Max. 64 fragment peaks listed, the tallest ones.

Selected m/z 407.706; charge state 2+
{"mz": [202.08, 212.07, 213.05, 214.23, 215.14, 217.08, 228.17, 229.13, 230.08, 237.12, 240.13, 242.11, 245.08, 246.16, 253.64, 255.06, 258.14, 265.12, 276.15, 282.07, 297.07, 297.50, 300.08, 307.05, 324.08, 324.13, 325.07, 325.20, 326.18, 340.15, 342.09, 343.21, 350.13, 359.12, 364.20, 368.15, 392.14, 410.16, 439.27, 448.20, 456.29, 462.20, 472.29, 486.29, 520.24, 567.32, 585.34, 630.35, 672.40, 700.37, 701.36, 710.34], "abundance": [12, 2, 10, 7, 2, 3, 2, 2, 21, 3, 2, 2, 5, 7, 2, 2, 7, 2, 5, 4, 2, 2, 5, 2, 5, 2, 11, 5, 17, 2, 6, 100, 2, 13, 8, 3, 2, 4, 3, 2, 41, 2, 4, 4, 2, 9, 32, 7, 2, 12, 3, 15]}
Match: NDELPAR (99%)
Mods: none
Formula: C33H55N11O13
Monoisotopic mass: 813.3981 Da
Backbone bonds with an ion: 5 of 6
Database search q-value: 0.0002
Order not fixed by the main ion series: A6-R7
Fragment annotation:
* 246.16 = y2
* 343.21 = y3
* 456.29 = y4
* 585.34 = y5
* 700.37 = y6
* 230.08 = b2
* 359.12 = b3
* 229.13 = y2-NH3
* 325.20 = y3-H2O
* 326.18 = y3-NH3
* 439.27 = y4-NH3
* 567.32 = y5-H2O
* 212.07 = b2-H2O
* 213.05 = b2-NH3
* 342.09 = b3-NH3
* 202.08 = a2
* 245.08 = DE internal

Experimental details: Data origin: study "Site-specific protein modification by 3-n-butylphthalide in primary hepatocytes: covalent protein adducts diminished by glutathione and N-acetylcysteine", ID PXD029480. Taxon: Rattus norvegicus. The protein sample was treated with trypsin for digestion. Mass spectrometer used: Q Exactive HF-X.